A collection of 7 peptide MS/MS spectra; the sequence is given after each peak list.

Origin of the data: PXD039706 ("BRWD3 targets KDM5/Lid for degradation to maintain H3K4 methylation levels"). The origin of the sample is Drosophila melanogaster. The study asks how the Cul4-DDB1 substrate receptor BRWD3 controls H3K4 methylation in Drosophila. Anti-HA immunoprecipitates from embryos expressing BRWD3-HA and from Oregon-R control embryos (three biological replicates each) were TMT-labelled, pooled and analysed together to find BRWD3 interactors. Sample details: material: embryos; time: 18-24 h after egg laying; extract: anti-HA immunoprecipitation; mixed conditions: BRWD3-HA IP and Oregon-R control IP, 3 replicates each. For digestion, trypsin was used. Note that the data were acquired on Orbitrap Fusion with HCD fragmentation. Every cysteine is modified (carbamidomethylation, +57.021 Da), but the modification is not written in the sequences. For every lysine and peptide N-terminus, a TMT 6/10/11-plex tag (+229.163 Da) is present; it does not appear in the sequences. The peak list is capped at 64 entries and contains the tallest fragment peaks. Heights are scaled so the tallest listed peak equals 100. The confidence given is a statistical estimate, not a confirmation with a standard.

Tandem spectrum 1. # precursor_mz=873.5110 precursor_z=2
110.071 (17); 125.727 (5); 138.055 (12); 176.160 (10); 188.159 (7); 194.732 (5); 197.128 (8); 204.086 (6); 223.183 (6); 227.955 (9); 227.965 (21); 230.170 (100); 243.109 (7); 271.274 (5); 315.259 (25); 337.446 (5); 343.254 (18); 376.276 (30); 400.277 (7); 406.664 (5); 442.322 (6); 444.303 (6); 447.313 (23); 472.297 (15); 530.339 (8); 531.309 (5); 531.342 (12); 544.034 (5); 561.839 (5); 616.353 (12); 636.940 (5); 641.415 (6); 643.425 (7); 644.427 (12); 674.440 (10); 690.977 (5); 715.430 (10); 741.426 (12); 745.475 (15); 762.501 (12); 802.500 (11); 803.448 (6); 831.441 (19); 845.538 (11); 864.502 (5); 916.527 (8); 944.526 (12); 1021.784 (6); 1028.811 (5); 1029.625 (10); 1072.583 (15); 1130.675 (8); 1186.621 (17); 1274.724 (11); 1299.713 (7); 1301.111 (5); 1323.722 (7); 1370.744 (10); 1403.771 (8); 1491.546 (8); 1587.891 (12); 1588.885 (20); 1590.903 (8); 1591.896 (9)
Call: IEGSTNIQNIAK
Certainty: near certain, 99%
Mods: only the fixed ones | Share of listed intensity explained: 52% | Bond coverage: 10 of 11 | Observed mass: 1745.007 Da
Matched peaks: 376.276 y1 | 447.313 y2 | 674.440 y4 | 802.500 y5 | 1029.625 y7 | 1130.675 y8 | 1274.724 y10 | 1403.771 y11 | 343.254 b1 | 472.297 b2 | 616.353 b4 | 831.441 b6 | 944.526 b7 | 1072.583 b8 | 1186.621 b9 | 1299.713 b10 | 1370.744 b11 | 315.259 a1 | 444.303 a2 | 803.448 a6 | 916.527 a7 | 864.502 precursor-H2O++ | 230.170 intact tag

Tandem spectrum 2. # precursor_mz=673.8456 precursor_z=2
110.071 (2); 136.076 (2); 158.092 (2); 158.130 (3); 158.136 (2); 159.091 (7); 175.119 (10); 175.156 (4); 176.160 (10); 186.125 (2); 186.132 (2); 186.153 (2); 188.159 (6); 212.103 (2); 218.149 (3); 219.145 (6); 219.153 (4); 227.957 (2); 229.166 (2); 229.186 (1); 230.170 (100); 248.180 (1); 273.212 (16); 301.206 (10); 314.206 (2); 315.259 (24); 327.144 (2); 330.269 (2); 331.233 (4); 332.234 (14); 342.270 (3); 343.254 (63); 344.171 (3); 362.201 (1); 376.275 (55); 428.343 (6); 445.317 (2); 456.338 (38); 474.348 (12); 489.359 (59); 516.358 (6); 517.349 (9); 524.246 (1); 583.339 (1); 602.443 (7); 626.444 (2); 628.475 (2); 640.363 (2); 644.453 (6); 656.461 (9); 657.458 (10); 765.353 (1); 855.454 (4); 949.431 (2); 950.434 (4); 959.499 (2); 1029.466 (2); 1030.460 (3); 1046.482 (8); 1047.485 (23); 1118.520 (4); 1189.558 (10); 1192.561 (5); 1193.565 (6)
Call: APGGAGTGGMWR
Certainty: very likely, 90%
Mods: only the fixed ones | Share of listed intensity explained: 27% | Bond coverage: 6 of 11 | Observed mass: 1345.677 Da
Matched peaks: 175.119 y1 | 949.431 y10 | 1046.482 y11 | 301.206 b1 | 583.339 b5 | 640.363 b6 | 855.454 b9 | 158.092 y1-NH3 | 344.171 y2-NH3 | 1029.466 y11-NH3 | 273.212 a1 | 159.091 W immonium | 230.170 intact tag

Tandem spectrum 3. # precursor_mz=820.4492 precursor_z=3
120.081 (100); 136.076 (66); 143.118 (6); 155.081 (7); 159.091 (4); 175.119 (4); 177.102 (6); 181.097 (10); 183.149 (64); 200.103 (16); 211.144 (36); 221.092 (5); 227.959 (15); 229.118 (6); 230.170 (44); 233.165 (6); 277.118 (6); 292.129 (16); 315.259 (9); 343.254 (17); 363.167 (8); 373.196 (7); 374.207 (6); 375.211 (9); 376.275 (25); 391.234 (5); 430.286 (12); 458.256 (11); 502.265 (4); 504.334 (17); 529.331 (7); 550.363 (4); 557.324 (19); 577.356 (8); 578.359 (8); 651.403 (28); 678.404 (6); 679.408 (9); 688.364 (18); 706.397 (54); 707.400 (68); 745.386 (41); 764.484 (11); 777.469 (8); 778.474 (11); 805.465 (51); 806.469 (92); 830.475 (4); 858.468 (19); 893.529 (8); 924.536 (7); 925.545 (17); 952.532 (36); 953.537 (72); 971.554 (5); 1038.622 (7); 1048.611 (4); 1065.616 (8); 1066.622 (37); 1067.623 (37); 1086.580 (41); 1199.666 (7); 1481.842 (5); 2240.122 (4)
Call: NNVMGILDIYGFEIFQK
Certainty: near certain, 99%
Mods: only the fixed ones | Share of listed intensity explained: 42% | Bond coverage: 13 of 16 | Observed mass: 2458.326 Da
Matched peaks: 376.275 y1 | 504.334 y2 | 651.403 y3 | 764.484 y4 | 893.529 y5 | 458.256 b2 | 557.324 b3 | 688.364 b4 | 745.386 b5 | 858.468 b6 | 971.554 b7 | 1086.580 b8 | 1199.666 b9 | 953.537 b7-H2O | 529.331 a3 | 830.475 a6 | 120.081 F immonium | 136.076 Y immonium | 230.170 intact tag

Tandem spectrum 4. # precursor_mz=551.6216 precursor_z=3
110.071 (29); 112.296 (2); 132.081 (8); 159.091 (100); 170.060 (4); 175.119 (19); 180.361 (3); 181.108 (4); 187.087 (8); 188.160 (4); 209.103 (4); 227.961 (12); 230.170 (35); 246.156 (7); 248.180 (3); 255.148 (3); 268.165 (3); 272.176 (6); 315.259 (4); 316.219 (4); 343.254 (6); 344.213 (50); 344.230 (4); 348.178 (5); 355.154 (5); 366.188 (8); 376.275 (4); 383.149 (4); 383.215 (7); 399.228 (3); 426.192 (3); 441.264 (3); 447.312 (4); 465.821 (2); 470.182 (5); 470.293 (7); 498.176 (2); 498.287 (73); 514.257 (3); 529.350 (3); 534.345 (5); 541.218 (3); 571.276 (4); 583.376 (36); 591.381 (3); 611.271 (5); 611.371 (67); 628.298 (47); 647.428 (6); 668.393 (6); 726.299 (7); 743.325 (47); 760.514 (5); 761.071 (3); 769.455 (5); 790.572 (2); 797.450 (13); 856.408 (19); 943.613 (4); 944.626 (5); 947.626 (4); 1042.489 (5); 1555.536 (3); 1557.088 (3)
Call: NPGIWIDGGMHAR
Certainty: near certain, 99%
Mods: only the fixed ones | Share of listed intensity explained: 80% | Bond coverage: 12 of 12 | Observed mass: 1651.843 Da
Matched peaks: 175.119 y1 | 246.156 y2 | 383.215 y3 | 514.257 y4 | 571.276 y5 | 628.298 y6 | 743.325 y7 | 856.408 y8 | 1042.489 y9 | 344.213 b1 | 441.264 b2 | 498.287 b3 | 611.371 b4 | 797.450 b5 | 366.188 y3-NH3 | 611.271 y6-NH3 | 726.299 y7-NH3 | 316.219 a1 | 470.293 a3 | 583.376 a4 | 769.455 a5 | 181.108 int. HA-CO | 209.103 int. HA | 268.165 int. PGI | 383.149 int. GGMH | 110.071 H immonium | 159.091 W immonium | 230.170 intact tag

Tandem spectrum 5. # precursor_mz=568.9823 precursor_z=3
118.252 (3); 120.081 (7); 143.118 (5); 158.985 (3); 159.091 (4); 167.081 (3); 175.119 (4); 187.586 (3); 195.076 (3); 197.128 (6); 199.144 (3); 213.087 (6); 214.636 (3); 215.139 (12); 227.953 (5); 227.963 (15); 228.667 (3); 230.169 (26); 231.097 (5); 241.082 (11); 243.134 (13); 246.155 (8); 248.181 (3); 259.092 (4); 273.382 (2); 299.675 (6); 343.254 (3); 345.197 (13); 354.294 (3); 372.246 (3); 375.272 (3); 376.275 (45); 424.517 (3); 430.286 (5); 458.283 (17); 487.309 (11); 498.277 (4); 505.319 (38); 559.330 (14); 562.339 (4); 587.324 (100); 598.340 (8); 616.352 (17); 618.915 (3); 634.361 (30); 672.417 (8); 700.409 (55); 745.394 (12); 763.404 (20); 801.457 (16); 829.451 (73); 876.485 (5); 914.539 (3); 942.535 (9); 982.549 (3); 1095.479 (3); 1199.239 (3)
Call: DLELELEEEK
Certainty: near certain, 99%
Mods: only the fixed ones | Share of listed intensity explained: 81% | Bond coverage: 9 of 9 | Observed mass: 1703.925 Da
Matched peaks: 376.275 y1 | 505.319 y2 | 634.361 y3 | 763.404 y4 | 876.485 y5 | 345.197 b1 | 458.283 b2 | 587.324 b3 | 700.409 b4 | 829.451 b5 | 942.535 b6 | 487.309 y2-H2O | 616.352 y3-H2O | 745.394 y4-H2O | 430.286 a2 | 559.330 a3 | 672.417 a4 | 801.457 a5 | 914.539 a6 | 215.139 int. LE-CO | 231.097 int. EE-CO | 241.082 int. EE-H2O | 243.134 int. LE | 259.092 int. EE | 230.169 intact tag

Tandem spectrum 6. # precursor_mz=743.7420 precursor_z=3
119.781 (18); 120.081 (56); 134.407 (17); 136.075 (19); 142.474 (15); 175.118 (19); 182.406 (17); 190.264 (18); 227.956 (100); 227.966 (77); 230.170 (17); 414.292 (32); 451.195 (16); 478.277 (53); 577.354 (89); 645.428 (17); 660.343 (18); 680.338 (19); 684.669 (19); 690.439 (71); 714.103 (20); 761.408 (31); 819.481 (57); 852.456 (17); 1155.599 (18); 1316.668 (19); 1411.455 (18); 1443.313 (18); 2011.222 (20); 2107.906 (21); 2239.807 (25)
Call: AIYLEQQFITLSDGFVR
Certainty: very likely, 90%
Mods: only the fixed ones | Share of listed intensity explained: 45% | Bond coverage: 7 of 16 | Observed mass: 2228.204 Da
Matched peaks: 175.118 y1 | 478.277 y4 | 680.338 y6 | 414.292 b2 | 577.354 b3 | 690.439 b4 | 819.481 b5 | 120.081 F immonium | 136.075 Y immonium | 230.170 intact tag

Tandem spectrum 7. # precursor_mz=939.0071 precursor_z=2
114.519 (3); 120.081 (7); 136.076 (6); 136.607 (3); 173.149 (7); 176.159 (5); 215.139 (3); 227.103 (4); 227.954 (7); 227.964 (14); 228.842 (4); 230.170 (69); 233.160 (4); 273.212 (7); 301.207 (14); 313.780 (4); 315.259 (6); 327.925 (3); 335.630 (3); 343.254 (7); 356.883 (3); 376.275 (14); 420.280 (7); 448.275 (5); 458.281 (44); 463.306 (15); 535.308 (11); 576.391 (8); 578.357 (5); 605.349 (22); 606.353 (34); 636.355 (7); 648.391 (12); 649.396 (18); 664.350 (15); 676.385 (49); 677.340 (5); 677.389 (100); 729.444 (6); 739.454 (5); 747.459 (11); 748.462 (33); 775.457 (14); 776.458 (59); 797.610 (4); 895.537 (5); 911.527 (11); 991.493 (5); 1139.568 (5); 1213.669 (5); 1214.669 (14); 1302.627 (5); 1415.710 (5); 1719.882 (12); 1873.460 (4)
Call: AFSEPETFYISK
Certainty: near certain, 99%
Mods: only the fixed ones | Share of listed intensity explained: 26% | Bond coverage: 9 of 11 | Observed mass: 1876.000 Da
Matched peaks: 376.275 y1 | 463.306 y2 | 576.391 y3 | 739.454 y4 | 1213.669 y8 | 301.207 b1 | 448.275 b2 | 535.308 b3 | 664.350 b4 | 991.493 b7 | 273.212 a1 | 420.280 a2 | 636.355 a4 | 120.081 F immonium | 136.076 Y immonium | 230.170 intact tag